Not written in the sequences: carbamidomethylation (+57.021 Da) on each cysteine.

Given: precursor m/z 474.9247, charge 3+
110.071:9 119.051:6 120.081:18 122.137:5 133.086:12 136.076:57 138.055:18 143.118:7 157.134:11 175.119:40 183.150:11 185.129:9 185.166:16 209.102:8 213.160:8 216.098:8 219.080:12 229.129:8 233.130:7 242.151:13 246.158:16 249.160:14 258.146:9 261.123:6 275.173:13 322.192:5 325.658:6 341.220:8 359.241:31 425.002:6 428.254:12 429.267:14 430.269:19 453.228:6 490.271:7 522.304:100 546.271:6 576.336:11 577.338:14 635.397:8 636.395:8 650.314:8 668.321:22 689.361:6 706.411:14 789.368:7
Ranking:
- VLQSSSDAIYLAR | 99%
Formula: C62H103N17O21; Theoretical neutral mass: 1421.7514 Da; Mass error: +0.6 ppm; Intensity explained: 52%; Bonds covered: 8 of 12; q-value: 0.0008; Source protein: 3-ketoacyl-CoA thiolase, mitochondrial (ACAA2, P42765); Residues: 59-71; Organism: Homo sapiens; Stretches of unproven order: V1-L2, S5-A8
Fragment matches:
- Y immonium, 136.076
- AI-CO internal, 157.134
- y1, 175.119
- AI internal, 185.129
- a2, 185.166
- b2, 213.160
- QS internal, 216.098
- y2-NH3, 229.129
- LQ internal, 242.151
- y2, 246.158
- b3, 341.220
- y3, 359.241
- b4, 428.254
- y4, 522.304
- y5, 635.397

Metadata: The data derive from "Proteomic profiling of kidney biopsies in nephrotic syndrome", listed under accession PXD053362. The biological material was derived from Homo sapiens. Sample details: material: laser-microdissected kidney biopsy tissue (FFPE); clinical group: idiopathic nephrotic syndrome. For digestion, trypsin was used. Fragmentation by HCD; spectra measured on Orbitrap Exploris 480.